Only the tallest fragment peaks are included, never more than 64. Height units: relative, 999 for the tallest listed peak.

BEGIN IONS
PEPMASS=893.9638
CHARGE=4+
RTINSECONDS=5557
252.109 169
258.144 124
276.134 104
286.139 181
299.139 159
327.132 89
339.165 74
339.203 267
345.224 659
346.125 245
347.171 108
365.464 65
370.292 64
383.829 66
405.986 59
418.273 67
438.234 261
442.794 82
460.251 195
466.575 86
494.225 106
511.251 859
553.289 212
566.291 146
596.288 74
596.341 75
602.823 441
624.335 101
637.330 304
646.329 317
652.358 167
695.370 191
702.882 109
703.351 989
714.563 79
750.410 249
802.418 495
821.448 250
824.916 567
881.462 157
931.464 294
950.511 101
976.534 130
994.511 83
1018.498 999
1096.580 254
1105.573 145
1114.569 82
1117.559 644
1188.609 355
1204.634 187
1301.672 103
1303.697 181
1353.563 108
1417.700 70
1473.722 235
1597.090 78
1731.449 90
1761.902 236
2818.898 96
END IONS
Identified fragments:
ion	m/z
b2	252.109
internal AVS	258.144
internal LGD	286.139
internal LPQ	339.203
y3	345.224
internal TED	346.125
b6^2	347.171
y4	460.251
internal PQLGD	511.251
b10^2	553.289
b5	596.288
b11^2	602.823
internal PQLGDL	624.335
y5	646.329
b12^2	652.358
b13^2	702.882
y6	703.351
y7	802.418
b15^2	824.916
b16^2	881.462
y8	931.464
b9	976.534
y9	1018.498
b10	1105.573
y10	1117.559
b11	1204.634
y12	1301.672
b12	1303.697
y14	1473.722
b16	1761.902
Assignment: [Carbamidomethyl]-GHSTRPLAVEVVTEDLPQLGDLAVSEVGWDGLR
Reliability: low
Lower-ranked matches: GH[Carbamidomethyl]STRPLAVEVVTEDLPQLGDLAVSEVGWDGLR - very low
Neutral mass: 3571.826 Da

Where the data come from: Organism of origin: Homo sapiens. Tendon biopsies from patients with acute Achilles tendon rupture taken during surgical repair were profiled by label-free proteomics to find proteins prognostic of good versus poor 1-year patient-reported and functional outcome. The candidate eEF2 was then studied by gene silencing in fibroblasts. Sample details: material: Achilles tendon biopsy; clinical group: acute Achilles tendon rupture; method: C18 nanoLC, Q Exactive HF, data-dependent HCD. Cleaved with trypsin. How were the ions fragmented? By HCD.